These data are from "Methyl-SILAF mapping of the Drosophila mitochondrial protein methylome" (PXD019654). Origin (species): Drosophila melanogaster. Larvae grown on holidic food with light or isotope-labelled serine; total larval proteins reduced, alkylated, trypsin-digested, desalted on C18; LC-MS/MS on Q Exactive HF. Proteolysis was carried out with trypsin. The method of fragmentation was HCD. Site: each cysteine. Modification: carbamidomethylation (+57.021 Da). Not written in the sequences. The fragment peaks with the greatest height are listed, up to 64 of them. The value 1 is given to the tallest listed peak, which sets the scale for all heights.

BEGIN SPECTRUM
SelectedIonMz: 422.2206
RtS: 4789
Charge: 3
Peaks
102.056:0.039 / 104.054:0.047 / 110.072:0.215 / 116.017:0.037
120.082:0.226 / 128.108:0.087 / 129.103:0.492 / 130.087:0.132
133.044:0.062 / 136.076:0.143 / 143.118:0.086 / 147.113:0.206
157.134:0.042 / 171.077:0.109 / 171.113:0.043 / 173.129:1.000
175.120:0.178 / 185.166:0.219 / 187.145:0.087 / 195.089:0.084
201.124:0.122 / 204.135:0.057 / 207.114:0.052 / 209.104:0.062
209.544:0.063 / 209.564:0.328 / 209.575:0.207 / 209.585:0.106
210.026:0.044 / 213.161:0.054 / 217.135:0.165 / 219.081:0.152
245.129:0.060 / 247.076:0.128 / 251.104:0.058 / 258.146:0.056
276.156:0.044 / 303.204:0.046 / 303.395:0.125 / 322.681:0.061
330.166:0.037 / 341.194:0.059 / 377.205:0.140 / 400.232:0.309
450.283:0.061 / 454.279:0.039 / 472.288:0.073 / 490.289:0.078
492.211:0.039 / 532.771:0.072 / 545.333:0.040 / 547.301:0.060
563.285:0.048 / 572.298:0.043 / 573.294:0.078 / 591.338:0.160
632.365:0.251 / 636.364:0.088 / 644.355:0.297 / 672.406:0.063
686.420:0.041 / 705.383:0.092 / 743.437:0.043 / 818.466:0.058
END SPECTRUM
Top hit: SIDMLNHLGHK
P(correct): 99%
Modifications: none
Chemical formula: C54H89N17O16S
Theoretical neutral mass: 1263.6394 Da
Error: +0.5 ppm
Backbone bonds with an ion: 7 of 10
Protein match: Isocitrate dehydrogenase (NAD(+)) 3 non-catalytic subunit gamma, isoform A (Idh3g, Q8MT18)
Location: 335-345
Species: Drosophila melanogaster
Neutral mass: 1263.640 Da
Order taken from the database: S1-I2, D3-M4, G9-H10
Annotated peaks:
104.05,imm. M
110.07,imm. H
129.10,y1-H2O
130.09,y1-NH3
147.11,y1
173.13,a2
201.12,b2
341.19,y3
454.28,y4
532.77,y9 2+
591.34,y5
705.38,y6
818.47,y7